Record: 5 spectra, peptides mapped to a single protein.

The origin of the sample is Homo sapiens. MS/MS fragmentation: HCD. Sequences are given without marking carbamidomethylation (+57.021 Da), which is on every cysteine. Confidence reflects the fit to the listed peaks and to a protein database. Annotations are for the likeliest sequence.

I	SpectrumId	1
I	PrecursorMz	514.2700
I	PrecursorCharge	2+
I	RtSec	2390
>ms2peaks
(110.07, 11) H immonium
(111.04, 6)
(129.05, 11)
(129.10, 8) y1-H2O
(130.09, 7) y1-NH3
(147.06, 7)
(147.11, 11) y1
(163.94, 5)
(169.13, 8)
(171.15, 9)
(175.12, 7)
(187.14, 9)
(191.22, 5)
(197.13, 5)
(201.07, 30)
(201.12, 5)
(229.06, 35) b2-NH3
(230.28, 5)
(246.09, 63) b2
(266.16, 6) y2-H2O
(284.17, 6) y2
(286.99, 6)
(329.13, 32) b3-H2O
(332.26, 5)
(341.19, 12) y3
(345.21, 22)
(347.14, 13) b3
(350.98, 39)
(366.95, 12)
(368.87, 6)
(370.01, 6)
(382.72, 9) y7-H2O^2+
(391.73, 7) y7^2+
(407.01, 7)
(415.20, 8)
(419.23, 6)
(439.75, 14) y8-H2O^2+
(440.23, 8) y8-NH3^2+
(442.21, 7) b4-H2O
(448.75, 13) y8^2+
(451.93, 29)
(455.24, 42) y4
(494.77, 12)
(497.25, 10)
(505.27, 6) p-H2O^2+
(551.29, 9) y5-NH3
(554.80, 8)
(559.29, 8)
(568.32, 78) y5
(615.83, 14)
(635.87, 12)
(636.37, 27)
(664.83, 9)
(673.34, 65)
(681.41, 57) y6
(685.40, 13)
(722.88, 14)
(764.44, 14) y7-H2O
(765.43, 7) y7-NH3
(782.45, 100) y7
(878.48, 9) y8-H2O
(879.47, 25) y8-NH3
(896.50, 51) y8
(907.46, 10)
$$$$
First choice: MNTLLNGHK
Certainty: very strong
Alternatives: none

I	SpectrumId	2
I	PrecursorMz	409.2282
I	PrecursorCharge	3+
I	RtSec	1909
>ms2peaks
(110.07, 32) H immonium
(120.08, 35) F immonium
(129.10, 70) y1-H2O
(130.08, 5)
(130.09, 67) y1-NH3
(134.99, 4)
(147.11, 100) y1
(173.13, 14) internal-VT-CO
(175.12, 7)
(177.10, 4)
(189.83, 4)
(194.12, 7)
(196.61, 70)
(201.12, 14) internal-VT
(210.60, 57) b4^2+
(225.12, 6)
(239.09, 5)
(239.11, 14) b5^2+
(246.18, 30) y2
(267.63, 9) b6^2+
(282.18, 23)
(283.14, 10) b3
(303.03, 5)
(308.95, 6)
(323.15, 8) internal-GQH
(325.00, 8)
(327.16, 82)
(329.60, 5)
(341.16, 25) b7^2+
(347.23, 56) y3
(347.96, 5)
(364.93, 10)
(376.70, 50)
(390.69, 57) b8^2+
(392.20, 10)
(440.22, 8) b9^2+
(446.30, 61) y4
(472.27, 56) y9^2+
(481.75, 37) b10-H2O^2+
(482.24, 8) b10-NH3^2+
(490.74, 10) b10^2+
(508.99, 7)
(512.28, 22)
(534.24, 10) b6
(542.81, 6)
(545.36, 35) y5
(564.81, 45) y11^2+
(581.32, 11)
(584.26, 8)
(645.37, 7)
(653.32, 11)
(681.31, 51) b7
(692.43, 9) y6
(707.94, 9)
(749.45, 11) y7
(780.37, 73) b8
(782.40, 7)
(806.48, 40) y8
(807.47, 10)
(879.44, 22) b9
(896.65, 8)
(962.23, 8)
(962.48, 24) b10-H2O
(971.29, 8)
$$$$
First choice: PGQHGGFVVTVK
Certainty: very strong
Alternatives: none

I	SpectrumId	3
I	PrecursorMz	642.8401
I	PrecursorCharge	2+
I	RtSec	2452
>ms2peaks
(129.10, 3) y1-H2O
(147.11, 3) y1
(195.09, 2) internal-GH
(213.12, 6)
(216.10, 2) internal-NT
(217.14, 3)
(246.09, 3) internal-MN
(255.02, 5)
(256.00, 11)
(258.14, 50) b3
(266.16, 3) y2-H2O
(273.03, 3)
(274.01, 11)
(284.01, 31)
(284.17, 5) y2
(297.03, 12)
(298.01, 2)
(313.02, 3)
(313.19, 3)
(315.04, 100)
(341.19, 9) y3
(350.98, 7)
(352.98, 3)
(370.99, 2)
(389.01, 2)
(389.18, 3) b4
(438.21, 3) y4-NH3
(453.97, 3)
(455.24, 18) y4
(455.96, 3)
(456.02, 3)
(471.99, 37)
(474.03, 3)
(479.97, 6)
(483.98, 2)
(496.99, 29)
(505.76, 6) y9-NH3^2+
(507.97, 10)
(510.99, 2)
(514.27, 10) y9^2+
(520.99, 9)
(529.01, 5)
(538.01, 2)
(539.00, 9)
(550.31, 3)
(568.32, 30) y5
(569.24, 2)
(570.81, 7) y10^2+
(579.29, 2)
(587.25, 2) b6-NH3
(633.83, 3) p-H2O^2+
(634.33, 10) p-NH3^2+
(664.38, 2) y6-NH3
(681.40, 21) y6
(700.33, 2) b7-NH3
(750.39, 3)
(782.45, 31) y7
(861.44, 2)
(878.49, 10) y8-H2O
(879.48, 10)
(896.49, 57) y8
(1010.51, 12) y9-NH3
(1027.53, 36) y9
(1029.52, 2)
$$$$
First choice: SGLMNTLLNGHK
Certainty: very strong
Alternatives: none

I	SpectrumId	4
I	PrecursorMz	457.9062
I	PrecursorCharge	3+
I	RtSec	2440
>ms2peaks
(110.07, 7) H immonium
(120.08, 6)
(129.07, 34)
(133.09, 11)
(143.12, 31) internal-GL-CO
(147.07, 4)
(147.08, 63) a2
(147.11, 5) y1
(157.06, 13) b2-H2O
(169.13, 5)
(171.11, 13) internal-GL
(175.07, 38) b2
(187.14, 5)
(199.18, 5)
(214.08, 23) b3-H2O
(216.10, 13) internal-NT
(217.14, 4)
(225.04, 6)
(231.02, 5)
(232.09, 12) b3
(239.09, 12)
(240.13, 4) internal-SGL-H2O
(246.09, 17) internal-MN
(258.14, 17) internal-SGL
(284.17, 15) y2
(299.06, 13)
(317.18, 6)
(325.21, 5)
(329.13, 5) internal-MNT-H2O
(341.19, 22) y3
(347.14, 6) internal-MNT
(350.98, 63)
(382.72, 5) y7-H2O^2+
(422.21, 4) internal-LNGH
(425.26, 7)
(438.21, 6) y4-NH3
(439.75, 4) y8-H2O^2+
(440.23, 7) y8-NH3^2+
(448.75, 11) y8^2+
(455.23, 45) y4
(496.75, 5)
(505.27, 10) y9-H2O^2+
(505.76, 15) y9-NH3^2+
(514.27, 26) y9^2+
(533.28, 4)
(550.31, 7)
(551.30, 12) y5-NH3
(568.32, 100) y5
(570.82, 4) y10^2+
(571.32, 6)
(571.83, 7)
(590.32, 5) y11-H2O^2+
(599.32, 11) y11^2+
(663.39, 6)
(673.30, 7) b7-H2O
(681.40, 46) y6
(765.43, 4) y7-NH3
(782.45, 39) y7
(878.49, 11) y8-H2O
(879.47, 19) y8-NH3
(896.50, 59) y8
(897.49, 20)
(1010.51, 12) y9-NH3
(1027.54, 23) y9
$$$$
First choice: SSGLMNTLLNGHK
Certainty: very strong
Alternatives: none

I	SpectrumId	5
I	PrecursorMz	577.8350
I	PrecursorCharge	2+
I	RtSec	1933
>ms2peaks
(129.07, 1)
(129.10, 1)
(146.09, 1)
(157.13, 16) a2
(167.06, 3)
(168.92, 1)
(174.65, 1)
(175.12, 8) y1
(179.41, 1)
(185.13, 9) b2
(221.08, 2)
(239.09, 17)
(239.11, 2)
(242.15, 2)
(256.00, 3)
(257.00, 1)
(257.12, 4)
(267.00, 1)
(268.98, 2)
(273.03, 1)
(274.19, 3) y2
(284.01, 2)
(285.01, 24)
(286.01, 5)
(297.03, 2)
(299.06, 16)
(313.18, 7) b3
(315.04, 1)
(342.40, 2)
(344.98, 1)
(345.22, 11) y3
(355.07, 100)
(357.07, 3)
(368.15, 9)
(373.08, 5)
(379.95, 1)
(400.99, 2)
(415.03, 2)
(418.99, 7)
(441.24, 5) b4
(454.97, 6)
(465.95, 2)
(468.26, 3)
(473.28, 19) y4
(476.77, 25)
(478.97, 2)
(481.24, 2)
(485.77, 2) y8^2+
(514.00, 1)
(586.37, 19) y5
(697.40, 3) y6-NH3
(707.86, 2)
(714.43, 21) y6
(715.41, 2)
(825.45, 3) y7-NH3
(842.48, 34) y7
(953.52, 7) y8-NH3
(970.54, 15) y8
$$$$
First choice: ALQQQLQAVR
Certainty: very strong
Alternatives: none

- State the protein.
  SWI/SNF-related matrix-associated actin-dependent regulator of chromatin subfamily E member 1-related (HMG20B, Q9P0W2).

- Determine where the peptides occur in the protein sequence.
  PGQHGGFVVTVK (20-31), SSGLMNTLLNGHK (161-173), SGLMNTLLNGHK (162-173), MNTLLNGHK (165-173), ALQQQLQAVR (247-256).

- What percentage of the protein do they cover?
  The protein has 317 residues and they cover 35 of them (11%).